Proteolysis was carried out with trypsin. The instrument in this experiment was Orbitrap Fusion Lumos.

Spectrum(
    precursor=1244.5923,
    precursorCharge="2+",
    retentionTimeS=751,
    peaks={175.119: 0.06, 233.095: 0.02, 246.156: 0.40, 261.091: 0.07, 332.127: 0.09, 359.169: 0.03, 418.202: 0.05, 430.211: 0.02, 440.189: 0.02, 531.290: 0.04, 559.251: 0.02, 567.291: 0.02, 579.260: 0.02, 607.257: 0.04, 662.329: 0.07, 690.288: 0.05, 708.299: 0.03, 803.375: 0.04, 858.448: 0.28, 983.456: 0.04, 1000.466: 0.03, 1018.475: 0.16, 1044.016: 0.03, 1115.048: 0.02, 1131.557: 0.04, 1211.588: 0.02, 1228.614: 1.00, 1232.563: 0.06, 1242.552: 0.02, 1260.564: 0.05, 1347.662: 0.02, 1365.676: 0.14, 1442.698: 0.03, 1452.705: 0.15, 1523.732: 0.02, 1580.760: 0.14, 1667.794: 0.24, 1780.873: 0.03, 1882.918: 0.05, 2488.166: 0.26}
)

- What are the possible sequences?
  MEAAGFTISGASHPIC[Carbamidomethyl]PVMLGDAR (confidence 99%)

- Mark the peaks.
  y1+ at 175.119 | y2+ at 246.156 | y4+ at 418.202 | y5+ at 531.290 | y6+ at 662.329 | y8+ at 858.448 | y9+ at 1018.475 | y10+ at 1131.557 | y11+ at 1228.614 | y12+ at 1365.676 | y13+ at 1452.705 | y14+ at 1523.732 | y15+ at 1580.760 | y16+ at 1667.794 | y17+ at 1780.873 | b2+ at 261.091 | b3+ at 332.127 | b6+ at 607.257 | b7+ at 708.299 | b13+ at 1260.564 | y9-H2O+ at 1000.466 | y11-NH3+ at 1211.588 | y12-H2O+ at 1347.662 | b7-H2O+ at 690.288 | b8-H2O+ at 803.375 | b13-H2O+ at 1242.552 | a2+ at 233.095 | a6+ at 579.260 | a13+ at 1232.563 | parent+ at 2488.166 | internal PIC[Carbamidomethyl]PV at 567.291

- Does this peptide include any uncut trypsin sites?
  None present.